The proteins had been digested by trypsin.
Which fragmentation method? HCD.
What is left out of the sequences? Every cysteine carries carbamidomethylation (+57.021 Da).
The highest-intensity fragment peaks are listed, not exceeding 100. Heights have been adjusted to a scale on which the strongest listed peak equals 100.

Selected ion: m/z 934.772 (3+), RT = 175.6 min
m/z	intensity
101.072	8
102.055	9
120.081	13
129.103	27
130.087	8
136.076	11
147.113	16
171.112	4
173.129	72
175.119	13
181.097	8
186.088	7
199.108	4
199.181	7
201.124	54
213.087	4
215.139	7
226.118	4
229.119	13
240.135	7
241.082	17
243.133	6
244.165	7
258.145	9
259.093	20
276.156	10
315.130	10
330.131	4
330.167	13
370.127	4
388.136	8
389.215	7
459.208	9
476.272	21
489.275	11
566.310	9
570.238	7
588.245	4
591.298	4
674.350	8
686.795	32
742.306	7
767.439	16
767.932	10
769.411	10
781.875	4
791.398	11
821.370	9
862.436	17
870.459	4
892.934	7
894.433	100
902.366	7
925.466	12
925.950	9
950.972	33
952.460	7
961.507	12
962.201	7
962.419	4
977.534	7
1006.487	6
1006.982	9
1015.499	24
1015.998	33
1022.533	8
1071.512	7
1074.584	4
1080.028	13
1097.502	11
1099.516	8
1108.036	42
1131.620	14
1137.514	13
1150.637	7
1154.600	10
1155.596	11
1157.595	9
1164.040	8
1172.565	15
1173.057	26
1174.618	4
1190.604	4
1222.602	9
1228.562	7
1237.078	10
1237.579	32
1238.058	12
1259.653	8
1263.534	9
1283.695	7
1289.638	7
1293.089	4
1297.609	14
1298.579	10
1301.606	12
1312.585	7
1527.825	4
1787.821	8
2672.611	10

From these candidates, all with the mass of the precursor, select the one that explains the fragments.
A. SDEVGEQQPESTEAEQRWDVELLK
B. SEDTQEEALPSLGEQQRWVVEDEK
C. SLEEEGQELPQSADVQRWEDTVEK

Candidate C, SLEEEGQELPQSADVQRWEDTVEK.

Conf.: 0.99
Assigned peaks: [(894.433, "y15²⁺"), (173.129, "a2"), (201.124, "b2"), (1108.036, "y19²⁺"), (1015.998, "y17²⁺ isotope"), (950.972, "y16²⁺"), (129.103, "y1-H2O"), (1173.057, "y20²⁺ isotope"), (1015.499, "y17²⁺"), (476.272, "y4"), (259.093, "EE internal"), (241.082, "EE-H2O internal"), (147.113, "y1"), (1172.565, "y20²⁺"), (229.119, "VE internal"), (330.167, "b3"), (1301.606, "y22²⁺"), (1097.502, "b19-H2O²⁺"), (1237.078, "y21²⁺"), (315.130, "EGQ internal"), (276.156, "y2"), (102.055, "E immonium"), (459.208, "b4"), (258.145, "y2-H2O"), (1006.982, "y17-NH3²⁺"), (101.072, "Q immonium"), (130.087, "y1-NH3"), (1099.516, "y19-NH3²⁺"), (1164.040, "b20²⁺"), (388.136, "EEE internal"), (902.366, "b8"), (1228.562, "y21-NH3²⁺"), (570.238, "b5-H2O"), (215.139, "LE-CO internal"), (186.088, "GQ internal"), (1289.638, "y10"), (243.133, "LE internal"), (1006.487, "y17-H2O²⁺"), (588.245, "b5"), (591.298, "y5"), (781.875, "y13²⁺"), (370.127, "EEE-H2O internal"), (1293.089, "y22-NH3²⁺"), (226.118, "PQ internal")]